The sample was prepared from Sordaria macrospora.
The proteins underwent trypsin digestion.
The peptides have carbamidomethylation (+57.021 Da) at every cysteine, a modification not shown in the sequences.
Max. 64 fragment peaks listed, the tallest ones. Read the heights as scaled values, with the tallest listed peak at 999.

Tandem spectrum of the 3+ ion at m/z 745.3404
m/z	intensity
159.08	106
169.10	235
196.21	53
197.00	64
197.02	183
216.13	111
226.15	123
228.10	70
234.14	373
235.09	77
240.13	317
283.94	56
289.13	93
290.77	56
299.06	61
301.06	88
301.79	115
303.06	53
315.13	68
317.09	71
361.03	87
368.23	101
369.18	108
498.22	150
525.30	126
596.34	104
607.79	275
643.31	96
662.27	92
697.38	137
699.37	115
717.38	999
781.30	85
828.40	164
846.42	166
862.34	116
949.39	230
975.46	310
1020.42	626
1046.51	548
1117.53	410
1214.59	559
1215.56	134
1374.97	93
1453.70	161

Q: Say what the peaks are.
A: y2 +SK (234.14), y6 (717.38), y7 +E (846.42), y8 +E (975.46), y9 +A (1046.51), y10 +A (1117.53), y11 +P (1214.59), y11(2+) (607.79), y12(2+) +A (643.31), y14 +PA (1453.70), b2 +AS (159.08), b7 (781.30), b9 +PA (949.39), b10 +A (1020.42), y2-18 (216.13), y6-18 (699.37), y7-18 (828.40), b3-18 (228.10), b4-18 (315.13), PA internal (169.10), KP internal (226.15), PAA internal (240.13), CK internal (289.13), KPAA internal (368.23), PAAE internal (369.18), PAAEE internal (498.22)

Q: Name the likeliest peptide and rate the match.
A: ASSSCCKPAAPAAEEPKEESK (prob. 99%)

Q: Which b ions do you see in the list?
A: b2, b7, b9 and b10.

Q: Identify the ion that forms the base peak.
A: The peak at m/z 717.38 belongs to y6, i.e. the last 6 residues (PKEESK), charge 1+.

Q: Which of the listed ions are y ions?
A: y2, y6, y7, y8, y9, y10, y11, y12 and y14.